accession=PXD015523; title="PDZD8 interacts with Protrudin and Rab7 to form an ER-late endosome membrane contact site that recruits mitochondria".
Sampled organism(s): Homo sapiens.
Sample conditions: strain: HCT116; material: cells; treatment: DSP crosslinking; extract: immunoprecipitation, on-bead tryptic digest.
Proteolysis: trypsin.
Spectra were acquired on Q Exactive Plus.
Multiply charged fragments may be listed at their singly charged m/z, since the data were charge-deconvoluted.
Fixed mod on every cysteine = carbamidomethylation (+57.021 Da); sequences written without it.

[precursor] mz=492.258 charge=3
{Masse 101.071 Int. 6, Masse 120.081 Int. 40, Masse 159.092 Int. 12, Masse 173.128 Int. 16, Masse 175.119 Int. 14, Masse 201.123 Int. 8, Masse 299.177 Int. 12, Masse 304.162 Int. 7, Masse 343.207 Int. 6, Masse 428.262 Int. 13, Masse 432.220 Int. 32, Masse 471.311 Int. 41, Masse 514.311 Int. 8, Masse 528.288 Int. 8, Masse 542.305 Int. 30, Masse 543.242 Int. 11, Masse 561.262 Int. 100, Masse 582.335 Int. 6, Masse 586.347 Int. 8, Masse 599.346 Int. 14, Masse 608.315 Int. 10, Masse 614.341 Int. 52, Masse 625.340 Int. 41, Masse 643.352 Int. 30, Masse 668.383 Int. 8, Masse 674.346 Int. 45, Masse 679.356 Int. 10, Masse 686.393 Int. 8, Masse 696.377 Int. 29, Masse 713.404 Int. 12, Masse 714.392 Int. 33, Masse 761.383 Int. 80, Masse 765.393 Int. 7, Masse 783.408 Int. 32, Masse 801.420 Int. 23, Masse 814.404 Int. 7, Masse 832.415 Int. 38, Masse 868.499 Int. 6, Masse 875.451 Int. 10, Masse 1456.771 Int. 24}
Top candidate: SRLNATASLEQER (very strong)
Modified residues: none
Calculated monoisotopic mass: 1473.7536 Da
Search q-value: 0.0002
Protein's organism: Homo sapiens
Measured neutral mass: 1473.752 Da
Stretches of unproven order: S1-A5
Fragment matches:
{Masse 101.071 Int. 6 imm Q, Masse 120.081 Int. 40 n/a, Masse 159.092 Int. 12 n/a, Masse 173.128 Int. 16 int. SL-CO, Masse 175.119 Int. 14 y1, Masse 201.123 Int. 8 int. SL, Masse 299.177 Int. 12 n/a, Masse 304.162 Int. 7 y2, Masse 343.207 Int. 6 n/a, Masse 428.262 Int. 13 n/a, Masse 432.220 Int. 32 y3, Masse 471.311 Int. 41 n/a, Masse 514.311 Int. 8 a5, Masse 528.288 Int. 8 n/a, Masse 542.305 Int. 30 b5, Masse 543.242 Int. 11 n/a, Masse 561.262 Int. 100 y4, Masse 582.335 Int. 6 n/a, Masse 586.347 Int. 8 n/a, Masse 599.346 Int. 14 n/a, Masse 608.315 Int. 10 n/a, Masse 614.341 Int. 52 n/a, Masse 625.340 Int. 41 b6-H2O, Masse 643.352 Int. 30 b6, Masse 668.383 Int. 8 n/a, Masse 674.346 Int. 45 y5, Masse 679.356 Int. 10 n/a, Masse 686.393 Int. 8 a7, Masse 696.377 Int. 29 b7-H2O, Masse 713.404 Int. 12 n/a, Masse 714.392 Int. 33 b7, Masse 761.383 Int. 80 y6, Masse 765.393 Int. 7 n/a, Masse 783.408 Int. 32 b8-H2O, Masse 801.420 Int. 23 b8, Masse 814.404 Int. 7 y7-H2O, Masse 832.415 Int. 38 y7, Masse 868.499 Int. 6 n/a, Masse 875.451 Int. 10 n/a, Masse 1456.771 Int. 24 n/a}